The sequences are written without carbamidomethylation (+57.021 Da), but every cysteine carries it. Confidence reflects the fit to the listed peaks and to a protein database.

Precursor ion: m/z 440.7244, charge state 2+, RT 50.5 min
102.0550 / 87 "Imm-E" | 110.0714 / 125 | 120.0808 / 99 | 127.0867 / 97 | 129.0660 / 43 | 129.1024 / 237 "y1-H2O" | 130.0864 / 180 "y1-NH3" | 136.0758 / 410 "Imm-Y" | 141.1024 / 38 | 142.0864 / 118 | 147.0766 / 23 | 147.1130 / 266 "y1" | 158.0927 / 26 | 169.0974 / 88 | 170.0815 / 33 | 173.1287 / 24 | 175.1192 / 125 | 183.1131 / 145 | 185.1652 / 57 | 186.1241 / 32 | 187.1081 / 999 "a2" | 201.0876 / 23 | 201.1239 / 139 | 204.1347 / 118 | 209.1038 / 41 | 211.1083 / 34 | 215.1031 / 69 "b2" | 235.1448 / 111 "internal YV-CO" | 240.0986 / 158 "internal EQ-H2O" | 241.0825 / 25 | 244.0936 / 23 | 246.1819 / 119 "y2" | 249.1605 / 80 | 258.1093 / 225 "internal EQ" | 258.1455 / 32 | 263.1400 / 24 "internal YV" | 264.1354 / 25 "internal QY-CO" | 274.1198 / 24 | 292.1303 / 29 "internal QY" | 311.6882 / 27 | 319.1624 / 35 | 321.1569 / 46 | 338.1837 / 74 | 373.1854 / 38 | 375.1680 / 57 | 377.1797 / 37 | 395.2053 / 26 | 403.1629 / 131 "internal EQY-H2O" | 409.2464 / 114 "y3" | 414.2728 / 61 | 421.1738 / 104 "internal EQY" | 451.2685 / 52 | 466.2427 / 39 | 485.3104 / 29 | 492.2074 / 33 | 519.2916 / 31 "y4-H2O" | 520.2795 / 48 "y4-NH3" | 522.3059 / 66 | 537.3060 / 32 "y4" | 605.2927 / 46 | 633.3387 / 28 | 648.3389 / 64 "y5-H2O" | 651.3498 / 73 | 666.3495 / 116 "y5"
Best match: DVEQYVK [confident]
Formula: C39H61N9O14
Calculated mass: 879.4338 Da
Precursor error: +0.5 ppm
Backbone bonds with an ion: 5 of 6
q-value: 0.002
Protein: tRNA-2-methylthio-N(6)-dimethylallyladenosine synthase (miaB, Q8RG43)
Location: 181-187
Organism: Fusobacterium nucleatum
Order not shown by the fragments: D1-V2

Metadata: The analysed material came from Fusobacterium nucleatum subsp. nucleatum ATCC 23726. Experimental condition: strain: ATCC 23726; material: cells; genome: NZ_CP028109.1. Digestion protease: trypsin. Acquisition: HCD on Orbitrap Fusion.